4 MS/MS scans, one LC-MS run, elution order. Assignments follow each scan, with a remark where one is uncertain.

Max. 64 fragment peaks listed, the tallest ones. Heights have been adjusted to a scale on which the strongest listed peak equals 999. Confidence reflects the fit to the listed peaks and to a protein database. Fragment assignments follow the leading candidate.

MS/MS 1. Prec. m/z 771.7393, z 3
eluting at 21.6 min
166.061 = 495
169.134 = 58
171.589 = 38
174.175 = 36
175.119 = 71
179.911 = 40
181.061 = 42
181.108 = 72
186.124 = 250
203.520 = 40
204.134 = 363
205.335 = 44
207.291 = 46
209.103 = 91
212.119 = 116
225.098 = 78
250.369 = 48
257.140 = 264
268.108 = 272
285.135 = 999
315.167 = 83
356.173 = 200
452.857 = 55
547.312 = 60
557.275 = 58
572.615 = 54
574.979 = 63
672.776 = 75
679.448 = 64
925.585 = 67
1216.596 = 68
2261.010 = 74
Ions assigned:
ion	m/z
y2	204.134
y5	547.312
b2	285.135
b3	356.173
y2-H2O	186.124
y3-H2O	315.167
y4-NH3++	209.103
a2	257.140
Likeliest peptide: FHAGTNVGIGKDHTLFALTEGK
Probability correct: 0.60
Also possible: another sequence or form 0.40

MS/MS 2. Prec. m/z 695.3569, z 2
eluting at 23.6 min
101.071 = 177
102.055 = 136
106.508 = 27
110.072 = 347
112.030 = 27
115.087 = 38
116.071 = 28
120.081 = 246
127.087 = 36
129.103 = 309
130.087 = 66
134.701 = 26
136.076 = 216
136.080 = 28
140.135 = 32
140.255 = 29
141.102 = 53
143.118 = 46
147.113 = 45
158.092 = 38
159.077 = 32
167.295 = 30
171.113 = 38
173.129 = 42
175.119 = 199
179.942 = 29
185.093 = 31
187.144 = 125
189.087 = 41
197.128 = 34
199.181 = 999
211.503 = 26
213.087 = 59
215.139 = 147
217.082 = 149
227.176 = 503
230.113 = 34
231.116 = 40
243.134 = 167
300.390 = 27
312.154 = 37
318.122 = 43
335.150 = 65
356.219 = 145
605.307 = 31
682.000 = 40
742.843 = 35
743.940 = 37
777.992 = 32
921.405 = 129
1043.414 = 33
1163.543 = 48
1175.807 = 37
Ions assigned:
ion	m/z
y1	175.119
y2	335.150
y7	921.405
y9	1163.543
b2	227.176
b3	356.219
y1-NH3	158.092
y2-NH3	318.122
a2	199.181
internal-SE-CO	189.087
internal-LE-CO	215.139
internal-SE	217.082
internal-LE	243.134
Q immonium	101.071
E immonium	102.055
Likeliest peptide: ILELSEQEIC[Carbamidomethyl]R
Probability correct: 0.70
Also possible: another sequence or form 0.30

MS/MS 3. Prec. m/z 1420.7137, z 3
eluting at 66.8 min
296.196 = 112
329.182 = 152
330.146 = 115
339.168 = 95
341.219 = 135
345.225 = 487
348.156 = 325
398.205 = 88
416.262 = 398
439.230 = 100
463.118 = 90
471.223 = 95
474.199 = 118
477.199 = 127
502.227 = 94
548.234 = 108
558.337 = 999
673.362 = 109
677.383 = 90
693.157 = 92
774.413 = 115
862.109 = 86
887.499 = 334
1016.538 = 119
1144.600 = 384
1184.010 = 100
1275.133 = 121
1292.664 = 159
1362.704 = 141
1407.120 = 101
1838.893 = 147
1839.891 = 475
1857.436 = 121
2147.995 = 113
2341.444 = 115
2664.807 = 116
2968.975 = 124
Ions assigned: none
Likeliest peptide: no confident match

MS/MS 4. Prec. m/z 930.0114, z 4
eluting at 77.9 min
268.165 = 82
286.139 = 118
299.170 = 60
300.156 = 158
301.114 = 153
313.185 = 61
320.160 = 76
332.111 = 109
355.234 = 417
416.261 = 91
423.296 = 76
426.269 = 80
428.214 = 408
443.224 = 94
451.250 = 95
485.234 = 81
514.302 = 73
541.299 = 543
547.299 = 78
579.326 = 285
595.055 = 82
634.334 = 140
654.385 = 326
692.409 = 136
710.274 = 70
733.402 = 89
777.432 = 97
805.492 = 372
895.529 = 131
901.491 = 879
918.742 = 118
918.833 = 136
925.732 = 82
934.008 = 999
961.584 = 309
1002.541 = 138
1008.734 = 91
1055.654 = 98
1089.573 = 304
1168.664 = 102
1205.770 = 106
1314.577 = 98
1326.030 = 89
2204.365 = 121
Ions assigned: none
Likeliest peptide: no peptide assigned

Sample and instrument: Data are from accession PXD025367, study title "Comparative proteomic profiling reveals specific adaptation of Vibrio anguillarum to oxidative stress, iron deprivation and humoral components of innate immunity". Species of origin: Vibrio anguillarum. Cultures in LB with 2% salt (LBs20) at 25°C harvested at several OD600 values or grown in M9va with salmon serum; pellet and secretome separated, bead homogenization, TCA precipitation, trypsin digestion, nanoLC-MS/MS on Ultimate 3000 with Q Exactive. Digested with trypsin. Acquisition details: instrument Q Exactive, fragmentation HCD.